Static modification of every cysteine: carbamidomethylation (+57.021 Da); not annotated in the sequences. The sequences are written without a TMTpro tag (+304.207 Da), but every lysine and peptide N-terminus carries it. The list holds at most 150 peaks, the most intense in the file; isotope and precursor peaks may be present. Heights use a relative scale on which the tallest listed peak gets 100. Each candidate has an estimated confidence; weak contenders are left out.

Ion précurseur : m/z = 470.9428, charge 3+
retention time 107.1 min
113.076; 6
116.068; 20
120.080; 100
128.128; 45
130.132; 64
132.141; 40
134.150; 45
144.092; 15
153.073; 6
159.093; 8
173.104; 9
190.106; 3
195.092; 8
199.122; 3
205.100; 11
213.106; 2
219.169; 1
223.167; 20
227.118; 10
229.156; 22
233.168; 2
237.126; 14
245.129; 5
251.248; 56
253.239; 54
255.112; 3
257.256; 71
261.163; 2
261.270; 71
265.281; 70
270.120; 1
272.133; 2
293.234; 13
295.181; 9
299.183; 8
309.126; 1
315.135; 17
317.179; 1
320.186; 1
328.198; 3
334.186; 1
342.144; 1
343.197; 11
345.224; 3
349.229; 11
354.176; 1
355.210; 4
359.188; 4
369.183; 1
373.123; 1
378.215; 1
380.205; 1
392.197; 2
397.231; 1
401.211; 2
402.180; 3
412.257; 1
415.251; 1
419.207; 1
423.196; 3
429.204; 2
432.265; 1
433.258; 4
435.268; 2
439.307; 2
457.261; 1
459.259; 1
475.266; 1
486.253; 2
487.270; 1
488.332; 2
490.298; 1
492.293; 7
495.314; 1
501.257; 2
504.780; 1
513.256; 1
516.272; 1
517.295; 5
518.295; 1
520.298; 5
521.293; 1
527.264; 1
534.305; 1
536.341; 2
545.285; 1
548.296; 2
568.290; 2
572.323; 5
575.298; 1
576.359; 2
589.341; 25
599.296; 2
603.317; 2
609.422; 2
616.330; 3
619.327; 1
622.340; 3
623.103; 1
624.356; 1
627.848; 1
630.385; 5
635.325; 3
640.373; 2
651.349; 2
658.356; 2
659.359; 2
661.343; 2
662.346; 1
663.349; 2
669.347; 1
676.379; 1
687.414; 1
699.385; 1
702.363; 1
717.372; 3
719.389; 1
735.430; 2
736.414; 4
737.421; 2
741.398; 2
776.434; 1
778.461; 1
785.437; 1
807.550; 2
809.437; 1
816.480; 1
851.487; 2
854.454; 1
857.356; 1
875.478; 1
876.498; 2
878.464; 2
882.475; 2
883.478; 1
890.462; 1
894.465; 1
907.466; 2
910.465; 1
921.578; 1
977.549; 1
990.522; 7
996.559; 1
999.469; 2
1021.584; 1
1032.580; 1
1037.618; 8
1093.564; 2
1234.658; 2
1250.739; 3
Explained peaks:
m/z 345.224: y3
m/z 492.293: y4
m/z 589.341: y5
m/z 736.414: y6
m/z 328.198: y3-NH3
m/z 475.266: y4-NH3
m/z 572.323: y5-NH3
m/z 719.389: y6-NH3
m/z 990.522: y8-NH3
m/z 120.080: F immonium
m/z 128.128: tag reporter
m/z 130.132: tag reporter
m/z 132.141: tag reporter
m/z 134.150: tag reporter
m/z 737.421: y6 isotope
Sequences that fit:
#1 VDRFPFLGR: 0.95
Mods: only the fixed ones; Elemental formula: C60[13C]7H104N16[15N]2O15; Monoisotopic mass: 1409.8104 Da; Intensity explained: 32%; Observed mass: 1409.807 Da; Order not fixed by the main ion series: V1-R3, L7-R9

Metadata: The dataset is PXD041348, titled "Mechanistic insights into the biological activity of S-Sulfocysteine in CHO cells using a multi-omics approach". The sample under study is from Cricetulus griseus. Sample details: run type: fraction series; strain: CHO-K1 GS; material: cells; extract: tryptic peptides, high pH reversed-phase fraction; fraction: fraction 4. Digestion enzyme: trypsin. Note that the instrument was timsTOF Pro.